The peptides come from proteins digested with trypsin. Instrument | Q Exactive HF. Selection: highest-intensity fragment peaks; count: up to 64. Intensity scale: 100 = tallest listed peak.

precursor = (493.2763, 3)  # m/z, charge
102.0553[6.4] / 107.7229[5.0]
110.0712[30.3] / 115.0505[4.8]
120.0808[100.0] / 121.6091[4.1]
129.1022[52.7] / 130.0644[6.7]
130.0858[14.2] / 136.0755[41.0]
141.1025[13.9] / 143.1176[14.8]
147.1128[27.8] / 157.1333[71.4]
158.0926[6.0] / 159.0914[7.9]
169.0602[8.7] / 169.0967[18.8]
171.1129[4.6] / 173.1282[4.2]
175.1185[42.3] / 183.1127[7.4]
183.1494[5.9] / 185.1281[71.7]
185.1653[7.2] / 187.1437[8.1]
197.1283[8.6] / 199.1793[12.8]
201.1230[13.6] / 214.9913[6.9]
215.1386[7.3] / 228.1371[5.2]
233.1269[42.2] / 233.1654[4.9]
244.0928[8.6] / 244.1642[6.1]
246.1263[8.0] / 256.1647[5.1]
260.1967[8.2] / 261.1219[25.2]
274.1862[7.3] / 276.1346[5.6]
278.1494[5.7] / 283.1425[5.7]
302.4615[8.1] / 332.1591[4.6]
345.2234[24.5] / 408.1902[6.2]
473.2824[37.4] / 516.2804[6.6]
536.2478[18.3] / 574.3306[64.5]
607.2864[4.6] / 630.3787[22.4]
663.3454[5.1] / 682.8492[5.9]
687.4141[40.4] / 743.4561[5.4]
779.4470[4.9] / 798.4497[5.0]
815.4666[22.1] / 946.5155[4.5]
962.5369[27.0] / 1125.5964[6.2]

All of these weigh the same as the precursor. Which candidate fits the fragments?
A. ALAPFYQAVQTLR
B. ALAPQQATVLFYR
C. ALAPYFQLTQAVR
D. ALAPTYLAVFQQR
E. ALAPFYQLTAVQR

C, i.e. ALAPYFQLTQAVR.

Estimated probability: 99%
Annotated peaks: 175.1185 is y1; 274.1862 is y2; 345.2234 is y3; 473.2824 is y4; 574.3306 is y5; 687.4141 is y6; 815.4666 is y7; 962.5369 is y8; 1125.5964 is y9; 185.1281 is b2; 256.1647 is b3; 516.2804 is b5; 663.3454 is b6; 158.0926 is y1-NH3; 798.4497 is y7-NH3; 157.1333 is a2; 141.1025 is AP-CO internal; 143.1176 is AV-CO internal; 169.0967 is AP internal; 171.1129 is AV internal; 187.1437 is LT-CO internal; 197.1283 is LT-H2O internal; 215.1386 is LT internal; 233.1269 is PY-CO internal; 261.1219 is PY internal; 276.1346 is FQ internal; 332.1591 is APY internal; 408.1902 is PYF internal; 536.2478 is PYFQ internal; 120.0808 is Imm-F; 136.0755 is Imm-Y